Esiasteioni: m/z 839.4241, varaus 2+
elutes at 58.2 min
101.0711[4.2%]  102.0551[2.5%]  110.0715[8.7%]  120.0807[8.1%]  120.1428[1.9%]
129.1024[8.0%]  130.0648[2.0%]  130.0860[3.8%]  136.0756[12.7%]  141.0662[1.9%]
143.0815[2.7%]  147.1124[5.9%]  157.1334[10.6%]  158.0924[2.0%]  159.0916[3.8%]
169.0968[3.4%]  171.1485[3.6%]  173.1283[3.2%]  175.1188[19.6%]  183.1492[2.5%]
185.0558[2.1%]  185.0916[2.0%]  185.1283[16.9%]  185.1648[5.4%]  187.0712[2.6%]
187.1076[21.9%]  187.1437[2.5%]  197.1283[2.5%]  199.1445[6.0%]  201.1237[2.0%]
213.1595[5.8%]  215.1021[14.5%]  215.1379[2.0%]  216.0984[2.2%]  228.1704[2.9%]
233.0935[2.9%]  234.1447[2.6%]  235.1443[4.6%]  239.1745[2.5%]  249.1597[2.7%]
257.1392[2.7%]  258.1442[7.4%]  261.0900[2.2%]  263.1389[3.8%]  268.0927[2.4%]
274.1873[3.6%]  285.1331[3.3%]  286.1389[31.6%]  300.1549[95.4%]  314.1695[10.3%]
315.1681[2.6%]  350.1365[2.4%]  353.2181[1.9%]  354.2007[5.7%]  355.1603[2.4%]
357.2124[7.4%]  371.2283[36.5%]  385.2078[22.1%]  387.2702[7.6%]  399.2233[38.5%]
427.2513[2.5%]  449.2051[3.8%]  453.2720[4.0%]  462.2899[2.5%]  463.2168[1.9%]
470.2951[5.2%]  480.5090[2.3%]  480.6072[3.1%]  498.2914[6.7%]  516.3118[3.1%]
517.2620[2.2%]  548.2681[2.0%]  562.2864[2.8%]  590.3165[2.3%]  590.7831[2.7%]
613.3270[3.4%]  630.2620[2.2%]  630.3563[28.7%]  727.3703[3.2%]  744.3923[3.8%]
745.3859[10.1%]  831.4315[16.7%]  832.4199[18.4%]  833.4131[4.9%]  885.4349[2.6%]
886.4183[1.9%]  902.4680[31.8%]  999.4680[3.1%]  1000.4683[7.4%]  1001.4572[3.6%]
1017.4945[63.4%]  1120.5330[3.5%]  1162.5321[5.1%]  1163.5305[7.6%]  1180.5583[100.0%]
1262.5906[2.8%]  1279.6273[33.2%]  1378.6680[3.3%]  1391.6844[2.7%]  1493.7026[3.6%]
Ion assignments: 1180.5583 y10 | 300.1549 b3 | 1017.4945 y9 | 399.2233 b4 | 371.2283 a4 | 1279.6273 y11 | 902.4680 y8 | 286.1389 internal ADV | 630.3563 y5 | 385.2078 internal ADVV | 187.1076 internal DV-CO | 175.1188 y1 | 185.1283 b2 | 831.4315 y7 | 215.1021 internal DV | 136.0756 immonium Y | 157.1334 a2 | 314.1695 internal DVV | 1163.5305 y10-NH3 | 387.2702 y3 | 1000.4683 y9-NH3 | 498.2914 b5 | 199.1445 internal VV | 213.1595 internal LV | 185.1648 internal LV-CO | 470.2951 a5 | 1162.5321 b11 | 235.1443 internal VY-CO | 263.1389 internal VY | 449.2051 internal VYN[Deamidated]A | 744.3923 y6 | 171.1485 internal VV-CO | 274.1873 y2 | 613.3270 y5-NH3 | 727.3703 y6-NH3 | 516.3118 y4 | 1262.5906 y11-NH3 | 590.7831 y10++ | 187.0712 internal AD | 885.4349 y8-NH3 | 102.0551 immonium E | 350.1365 internal YN[Deamidated]A | 158.0924 y1-NH3
Interpretation: IADVVYN[Deamidated]ASNNELVR [0.95]
Precursor error: -2.0 ppm | Share of listed intensity explained: 77% | Bonds covered: 13 of 14 | Taxon: Drosophila melanogaster | Observed mass: 1676.834 Da | Residues the ladder does not order: I1-A2

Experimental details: The sample comes from Drosophila melanogaster. Protease for the digest: trypsin. These are HCD spectra acquired on Q Exactive.